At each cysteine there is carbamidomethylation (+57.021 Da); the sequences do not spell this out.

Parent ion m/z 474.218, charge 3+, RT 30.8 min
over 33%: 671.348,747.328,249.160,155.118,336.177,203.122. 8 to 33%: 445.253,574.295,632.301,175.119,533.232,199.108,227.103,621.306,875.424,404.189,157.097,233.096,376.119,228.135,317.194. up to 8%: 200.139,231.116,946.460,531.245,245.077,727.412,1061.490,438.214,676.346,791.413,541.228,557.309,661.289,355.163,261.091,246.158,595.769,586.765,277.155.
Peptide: VMEDAKN[+0.9840]VENDR
Match confidence: almost certain, 99%
Modified residues: deamidation on N7; Chemical formula: C56H93N17O24S; Share of listed intensity explained: 36%; Bonds covered: 10 of 11; Order not shown by the fragments: N10-D11
Labelled peaks: 175.119 y1; 203.122 a2; 231.116 b2; 376.119 internal MED; 404.189 y3; 438.214 y7^2; 531.245 y9^2; 533.232 y4; 586.765 y10-H2O^2; 595.769 y10^2; 632.301 y5; 661.289 y11^2; 747.328 y6; 875.424 y7; 946.460 y8; 1061.490 y9

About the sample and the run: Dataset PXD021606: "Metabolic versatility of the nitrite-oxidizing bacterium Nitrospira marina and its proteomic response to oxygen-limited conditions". The sample was obtained from Nitrospira marina Nb-295. Sample conditions: strain: Nb-295; material: cells. Proteins were subjected to digestion with trypsin. The mass spectrometer used for acquisition was Q Exactive.